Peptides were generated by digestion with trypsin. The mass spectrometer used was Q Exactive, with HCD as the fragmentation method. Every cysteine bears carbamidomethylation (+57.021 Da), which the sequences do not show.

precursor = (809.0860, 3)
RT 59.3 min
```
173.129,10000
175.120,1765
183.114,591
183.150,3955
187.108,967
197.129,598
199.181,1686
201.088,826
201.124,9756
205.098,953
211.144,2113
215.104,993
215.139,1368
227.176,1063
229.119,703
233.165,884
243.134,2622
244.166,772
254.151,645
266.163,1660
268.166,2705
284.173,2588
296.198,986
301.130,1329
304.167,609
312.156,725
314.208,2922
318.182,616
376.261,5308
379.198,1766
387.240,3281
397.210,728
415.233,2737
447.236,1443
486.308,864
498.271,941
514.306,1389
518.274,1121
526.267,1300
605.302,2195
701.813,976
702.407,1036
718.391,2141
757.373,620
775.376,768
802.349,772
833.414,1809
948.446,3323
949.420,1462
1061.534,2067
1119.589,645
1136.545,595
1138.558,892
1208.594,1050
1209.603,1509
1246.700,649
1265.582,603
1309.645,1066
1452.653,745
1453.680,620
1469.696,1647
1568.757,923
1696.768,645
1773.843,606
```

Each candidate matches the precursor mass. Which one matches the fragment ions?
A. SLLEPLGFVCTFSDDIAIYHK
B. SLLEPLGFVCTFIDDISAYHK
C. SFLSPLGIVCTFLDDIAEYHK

Choice B (SLLEPLGFVCTFIDDISAYHK). Matched fragment ions of the b and y series: 9 for A, 14 for B and 2 for C.

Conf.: 99%
Annotated peaks:
a2: 173.129
b2-H2O: 183.114
int PL-CO: 183.150
int LL-CO: 199.181
b2: 201.124
int GF: 205.098
int PL: 211.144
int LE-CO: 215.139
int LL: 227.176
int ID: 229.119
int LE: 243.134
y2-H2O: 266.163
int PLG: 268.166
y2: 284.173
b3-H2O: 296.198
int YH: 301.130
int GFV: 304.167
b3: 314.208
int LGF: 318.182
int EPLG: 397.210
int PLGF: 415.233
y3: 447.236
int PLGFV: 514.306
y4: 518.274
y5: 605.302
y6: 718.391
y7: 833.414
y8: 948.446
y9: 1061.534
y10: 1208.594
y10 13C: 1209.603
y11: 1309.645
y12-NH3: 1452.653
y12: 1469.696
y13: 1568.757